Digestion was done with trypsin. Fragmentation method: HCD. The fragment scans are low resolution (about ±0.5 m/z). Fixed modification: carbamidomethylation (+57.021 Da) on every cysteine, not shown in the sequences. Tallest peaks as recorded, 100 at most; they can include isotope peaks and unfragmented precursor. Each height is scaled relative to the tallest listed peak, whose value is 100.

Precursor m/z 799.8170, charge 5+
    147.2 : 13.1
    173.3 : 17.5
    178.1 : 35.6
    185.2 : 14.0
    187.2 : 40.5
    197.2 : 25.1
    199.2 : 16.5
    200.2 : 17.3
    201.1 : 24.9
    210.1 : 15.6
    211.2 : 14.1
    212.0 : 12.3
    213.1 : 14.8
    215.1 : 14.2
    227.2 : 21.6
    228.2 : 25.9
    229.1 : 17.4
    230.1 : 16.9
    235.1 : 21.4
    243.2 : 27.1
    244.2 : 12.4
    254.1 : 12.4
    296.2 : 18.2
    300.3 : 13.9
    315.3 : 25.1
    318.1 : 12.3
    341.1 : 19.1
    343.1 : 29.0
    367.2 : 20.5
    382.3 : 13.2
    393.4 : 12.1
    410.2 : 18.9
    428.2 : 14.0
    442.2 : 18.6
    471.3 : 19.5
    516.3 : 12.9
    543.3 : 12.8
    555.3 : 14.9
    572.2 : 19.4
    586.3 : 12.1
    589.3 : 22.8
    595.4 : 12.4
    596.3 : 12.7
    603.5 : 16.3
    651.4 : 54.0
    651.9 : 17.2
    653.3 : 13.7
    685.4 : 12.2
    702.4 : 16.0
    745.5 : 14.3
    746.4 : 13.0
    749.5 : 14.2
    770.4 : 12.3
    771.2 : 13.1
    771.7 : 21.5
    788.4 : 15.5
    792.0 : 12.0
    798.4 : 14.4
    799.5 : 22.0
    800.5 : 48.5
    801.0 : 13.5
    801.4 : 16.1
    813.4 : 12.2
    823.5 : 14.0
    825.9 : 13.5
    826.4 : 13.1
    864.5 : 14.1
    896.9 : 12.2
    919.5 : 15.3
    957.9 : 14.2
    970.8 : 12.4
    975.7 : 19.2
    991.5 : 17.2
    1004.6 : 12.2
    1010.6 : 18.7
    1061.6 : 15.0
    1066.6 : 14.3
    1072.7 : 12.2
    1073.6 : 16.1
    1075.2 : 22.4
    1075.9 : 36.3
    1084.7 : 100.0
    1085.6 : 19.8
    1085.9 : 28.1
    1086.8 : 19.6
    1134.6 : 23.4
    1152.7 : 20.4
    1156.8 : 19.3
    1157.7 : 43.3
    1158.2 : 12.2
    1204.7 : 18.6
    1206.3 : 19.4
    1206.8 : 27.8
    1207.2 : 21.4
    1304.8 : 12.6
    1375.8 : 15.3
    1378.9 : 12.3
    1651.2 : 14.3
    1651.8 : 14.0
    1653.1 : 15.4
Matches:
1. (carb)-AISNNEADAVTLDGGLVYEAGLKPNNLKPVVAEFHGTK (prob. 40%)
Observed mass: 3994.049 Da
Annotation: y10 = 1084.7; b2 = 228.2; b3 = 315.3; y5 = 589.3; y20^2 = 1075.2; y10 isotope = 1085.6; y22^2 = 1206.3; y21^2 = 1156.8; y19^2 or b10-H2O = 1010.6; y4 = 442.2; a2 = 200.2; b2-H2O = 210.1; y1 = 147.2; b5 = 543.3